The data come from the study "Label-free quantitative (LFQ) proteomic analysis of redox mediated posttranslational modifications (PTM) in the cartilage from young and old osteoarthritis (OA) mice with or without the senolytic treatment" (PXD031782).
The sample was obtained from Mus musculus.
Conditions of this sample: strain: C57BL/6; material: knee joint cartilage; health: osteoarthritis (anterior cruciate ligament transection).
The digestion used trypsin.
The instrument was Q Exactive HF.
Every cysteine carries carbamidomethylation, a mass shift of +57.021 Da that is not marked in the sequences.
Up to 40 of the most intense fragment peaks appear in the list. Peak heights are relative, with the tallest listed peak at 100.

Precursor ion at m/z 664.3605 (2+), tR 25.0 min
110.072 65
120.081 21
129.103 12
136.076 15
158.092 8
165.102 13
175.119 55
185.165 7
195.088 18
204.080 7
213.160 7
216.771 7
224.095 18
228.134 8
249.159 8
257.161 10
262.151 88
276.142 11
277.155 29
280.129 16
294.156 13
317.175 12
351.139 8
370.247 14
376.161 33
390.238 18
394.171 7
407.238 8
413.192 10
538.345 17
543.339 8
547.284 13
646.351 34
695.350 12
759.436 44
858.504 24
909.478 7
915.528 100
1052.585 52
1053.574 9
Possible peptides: {"FQHGVIVAVDSR": "almost certain"}
Mods: none; Bonds covered: 8 of 11; Protein match: Proteasome subunit beta type-8 (Psmb8, P28063); Position in protein: 80-91; Observed mass: 1326.706 Da
Assignments:
110.072 65 immonium H
120.081 21 immonium F
129.103 12 n/a
136.076 15 n/a
158.092 8 y1-NH3
165.102 13 n/a
175.119 55 y1
185.165 7 internal-VI-CO
195.088 18 internal-HG
204.080 7 n/a
213.160 7 internal-VI
216.771 7 n/a
224.095 18 n/a
228.134 8 n/a
249.159 8 n/a
257.161 10 n/a
262.151 88 y2
276.142 11 n/a
277.155 29 n/a
280.129 16 n/a
294.156 13 internal-HGV
317.175 12 n/a
351.139 8 n/a
370.247 14 n/a
376.161 33 n/a
390.238 18 n/a
394.171 7 n/a
407.238 8 internal-HGVI
413.192 10 b3
538.345 17 n/a
543.339 8 n/a
547.284 13 y5
646.351 34 y6
695.350 12 n/a
759.436 44 y7
858.504 24 y8
909.478 7 n/a
915.528 100 y9
1052.585 52 y10
1053.574 9 n/a